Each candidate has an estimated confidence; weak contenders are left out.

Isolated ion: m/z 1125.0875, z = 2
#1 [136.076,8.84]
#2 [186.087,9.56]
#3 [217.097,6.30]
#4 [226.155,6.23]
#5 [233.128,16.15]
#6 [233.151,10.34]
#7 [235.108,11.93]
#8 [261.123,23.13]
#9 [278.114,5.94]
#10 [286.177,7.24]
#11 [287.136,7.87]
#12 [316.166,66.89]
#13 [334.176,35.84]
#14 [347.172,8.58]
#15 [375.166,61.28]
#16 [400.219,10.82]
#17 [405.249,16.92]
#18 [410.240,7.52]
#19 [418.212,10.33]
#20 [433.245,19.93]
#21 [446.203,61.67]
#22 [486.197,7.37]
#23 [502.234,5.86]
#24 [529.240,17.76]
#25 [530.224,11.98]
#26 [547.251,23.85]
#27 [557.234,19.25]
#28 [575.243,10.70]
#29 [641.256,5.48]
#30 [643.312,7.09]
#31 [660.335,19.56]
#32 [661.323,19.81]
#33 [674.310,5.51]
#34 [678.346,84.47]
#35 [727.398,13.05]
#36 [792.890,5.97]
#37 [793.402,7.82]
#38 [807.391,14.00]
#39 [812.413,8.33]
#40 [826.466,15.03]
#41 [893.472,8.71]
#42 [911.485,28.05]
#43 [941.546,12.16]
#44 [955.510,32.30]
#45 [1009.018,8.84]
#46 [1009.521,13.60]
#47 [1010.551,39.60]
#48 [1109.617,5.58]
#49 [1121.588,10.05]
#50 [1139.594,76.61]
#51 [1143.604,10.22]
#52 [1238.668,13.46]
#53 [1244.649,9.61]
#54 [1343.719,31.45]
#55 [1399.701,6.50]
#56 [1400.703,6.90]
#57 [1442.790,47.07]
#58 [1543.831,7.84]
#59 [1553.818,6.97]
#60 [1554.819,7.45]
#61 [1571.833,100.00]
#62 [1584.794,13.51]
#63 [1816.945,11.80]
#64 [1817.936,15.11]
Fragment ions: 1571.833 b15; 678.346 y6; 316.166 b3-H2O; 446.203 int. PYNA; 375.166 int. PYN; 1442.790 b14; 334.176 b3; 1343.719 b13; 547.251 int. PYNAT; 261.123 int. PY; 433.245 b4; 661.323 y6-NH3; 660.335 y6-H2O; 405.249 a4; 233.128 int. PY-CO; 1817.936 y17 M+1; 807.391 y7; 1009.521 b19 2+ M+1; 941.546 b9; 235.108 b2; 1816.945 y17; 400.219 y4-H2O; 233.151 y2; 1143.604 b11; 1244.649 b12; 186.087 int. NA; 1009.018 b19 2+; 136.076 Imm-Y; 287.136 int. NAT; 1543.831 a15; 410.240 int. PSPK; 1554.819 b15-NH3; 286.177 y3-H2O; 1553.818 b15-H2O; 217.097 b2-H2O; 226.155 int. PK; 278.114 int. YN
Hits:
#1 FSVVPSPKVSDTVVEPYNATL (prob. 0.99)
Modifications: none
Chemical formula: C103H161N23O33
Calculated monoisotopic mass: 2248.1627 Da
Precursor mass error: -1.0 ppm
Matched intensity: 68%
Bonds covered: 10 of 20
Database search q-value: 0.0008
Order taken from the database: F1-S2, P5-V9, S10-D11, P16-A19, T20-L21

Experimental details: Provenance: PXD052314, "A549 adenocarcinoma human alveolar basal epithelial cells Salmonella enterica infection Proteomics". Species listed for the study: Escherichia coli and Homo sapiens. Recorded for this sample: strain: A549; material: cells. No enzymatic digestion preceded the measurement of these peptides. Run on Orbitrap Exploris 480, fragmented with HCD.